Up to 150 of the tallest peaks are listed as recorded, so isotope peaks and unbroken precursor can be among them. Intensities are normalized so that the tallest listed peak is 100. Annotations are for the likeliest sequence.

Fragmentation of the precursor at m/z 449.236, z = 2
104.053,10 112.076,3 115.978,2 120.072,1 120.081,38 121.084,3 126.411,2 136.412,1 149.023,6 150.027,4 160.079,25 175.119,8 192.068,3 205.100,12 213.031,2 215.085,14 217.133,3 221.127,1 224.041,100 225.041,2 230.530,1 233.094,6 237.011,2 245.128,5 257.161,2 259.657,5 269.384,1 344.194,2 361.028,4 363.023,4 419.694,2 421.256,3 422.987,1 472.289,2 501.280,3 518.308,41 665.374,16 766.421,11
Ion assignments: 175.119 is y1, 421.256 is y3, 518.308 is y4, 259.657 is y4++, 665.374 is y5, 766.421 is y6, 233.094 is b2, 257.161 is y2-NH3, 501.280 is y4-NH3, 215.085 is b2-H2O, 205.100 is a2, 217.133 is internal-FP-CO, 245.128 is internal-FP, 344.194 is internal-PFV, 104.053 is M immonium, 120.081 is F immonium, 121.084 is F immonium isotope
Hits:
1. MTFPFVR [0.99]
Formula: C43H64N10O9S; Explained intensity: 52%; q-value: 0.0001; Protein's organism: Bacillus subtilis; Stretches of unproven order: F5-V6

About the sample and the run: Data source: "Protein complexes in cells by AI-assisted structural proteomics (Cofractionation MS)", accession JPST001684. This one is from Bacillus subtilis subsp. subtilis str. 168. Experimental condition: strain: 168. The proteins had been digested by trypsin. The peptides were measured on Q Exactive.